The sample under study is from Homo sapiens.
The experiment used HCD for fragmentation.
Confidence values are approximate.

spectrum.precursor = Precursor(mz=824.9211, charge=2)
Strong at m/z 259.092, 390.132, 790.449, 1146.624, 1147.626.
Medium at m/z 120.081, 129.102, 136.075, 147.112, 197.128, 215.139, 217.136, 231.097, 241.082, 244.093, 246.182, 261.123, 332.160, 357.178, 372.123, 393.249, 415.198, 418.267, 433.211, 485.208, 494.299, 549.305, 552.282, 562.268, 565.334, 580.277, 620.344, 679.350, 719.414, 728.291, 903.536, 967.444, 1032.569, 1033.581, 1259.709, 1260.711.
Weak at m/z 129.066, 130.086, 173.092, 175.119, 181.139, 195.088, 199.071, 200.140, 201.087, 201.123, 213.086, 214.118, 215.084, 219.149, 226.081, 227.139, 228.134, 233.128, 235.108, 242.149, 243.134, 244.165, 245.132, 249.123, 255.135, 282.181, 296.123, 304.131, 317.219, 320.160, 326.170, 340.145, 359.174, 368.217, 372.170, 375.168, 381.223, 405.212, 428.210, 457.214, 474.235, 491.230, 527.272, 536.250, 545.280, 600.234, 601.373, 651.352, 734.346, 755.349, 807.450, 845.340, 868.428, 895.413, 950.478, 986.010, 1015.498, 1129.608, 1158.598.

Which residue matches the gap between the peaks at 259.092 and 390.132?
Between the peaks lies a gap of 131.040, matching methionine (M), for which the residue mass is 131.040.

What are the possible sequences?
EEMINELAVAMTAVK - confident

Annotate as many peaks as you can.
* 147.112 = y1
* 246.182 = y2
* 317.219 = y3
* 418.267 = y4
* 549.305 = y5
* 620.344 = y6
* 719.414 = y7
* 790.449 = y8
* 903.536 = y9
* 1032.569 = y10
* 1146.624 = y11
* 1259.709 = y12
* 259.092 = b2
* 390.132 = b3
* 129.102 = y1-H2O
* 130.086 = y1-NH3
* 1129.608 = y11-NH3
* 241.082 = b2-H2O
* 372.123 = b3-H2O
* 485.208 = b4-H2O
* 600.234 = b5-NH3
* 728.291 = b6-H2O
* 231.097 = a2
* 173.092 = int. TA
* 200.140 = int. IN-CO
* 215.139 = int. EL-CO
* 217.136 = int. MI-CO
* 226.081 = int. NE-H2O
* 228.134 = int. IN
* 242.149 = int. AVA
* 243.134 = int. EL
* 244.093 = int. NE
* 245.132 = int. MI
* 304.131 = int. AMT
* 357.178 = int. INE
* 359.174 = int. MIN
* 375.168 = int. AMTA
* 1033.581 = y10 iso1
* 1147.626 = y11 iso1

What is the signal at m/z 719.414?
Assignment for m/z 719.414: y7, i.e. the last 7 residues (VAMTAVK), charge 1+.

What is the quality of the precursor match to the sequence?
That is an error of +3.9 ppm, since the calculated m/z is 824.9179.